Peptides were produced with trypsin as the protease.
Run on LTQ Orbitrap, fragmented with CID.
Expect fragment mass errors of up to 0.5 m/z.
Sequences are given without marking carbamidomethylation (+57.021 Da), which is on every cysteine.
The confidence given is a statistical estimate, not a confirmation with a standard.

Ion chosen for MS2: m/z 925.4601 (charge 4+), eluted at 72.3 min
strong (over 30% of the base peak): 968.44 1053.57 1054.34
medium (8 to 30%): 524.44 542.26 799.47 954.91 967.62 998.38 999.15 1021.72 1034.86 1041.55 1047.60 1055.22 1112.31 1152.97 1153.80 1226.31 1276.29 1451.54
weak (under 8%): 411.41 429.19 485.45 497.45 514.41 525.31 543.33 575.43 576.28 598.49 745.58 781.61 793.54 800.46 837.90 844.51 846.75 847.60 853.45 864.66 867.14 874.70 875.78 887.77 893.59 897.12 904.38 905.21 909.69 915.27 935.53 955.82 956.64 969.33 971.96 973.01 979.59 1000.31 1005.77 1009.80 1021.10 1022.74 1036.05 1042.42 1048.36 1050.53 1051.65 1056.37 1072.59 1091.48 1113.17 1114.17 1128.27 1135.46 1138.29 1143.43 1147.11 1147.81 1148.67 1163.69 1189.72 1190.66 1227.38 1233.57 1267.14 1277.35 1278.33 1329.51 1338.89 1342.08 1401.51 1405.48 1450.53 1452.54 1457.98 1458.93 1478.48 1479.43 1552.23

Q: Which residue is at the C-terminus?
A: Lysine, written K.

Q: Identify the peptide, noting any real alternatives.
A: LSVEIPCPPPVSEADLSTDEKGEVQM[+15.9949]EFIQLPK (99%)

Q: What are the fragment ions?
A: 429.19 is b4; 485.45 is y4; 524.44 is b5-H2O; 525.31 is b5-H2O isotope; 542.26 is b5; 543.33 is b5 isotope; 598.49 is y5; 745.58 is y6; 799.47 is b7; 800.46 is b7 isotope; 954.91 is y16++; 967.62 is y26+++; 998.38 is y17++; 1021.72 is y8; 1022.74 is y8 isotope; 1053.57 is y28+++; 1072.59 is b10-H2O; 1112.31 is y19++; 1152.97 is b22-H2O++ or b22-NH3++; 1189.72 is b11; 1226.31 is b23++

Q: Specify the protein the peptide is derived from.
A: Microtubule-associated protein 2 (Map2, P20357), residues 1175 to 1207.

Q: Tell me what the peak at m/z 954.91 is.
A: The peak at m/z 954.91 is y16++: the last 16 residues (TDEKGEVQMEFIQLPK), charge 2+.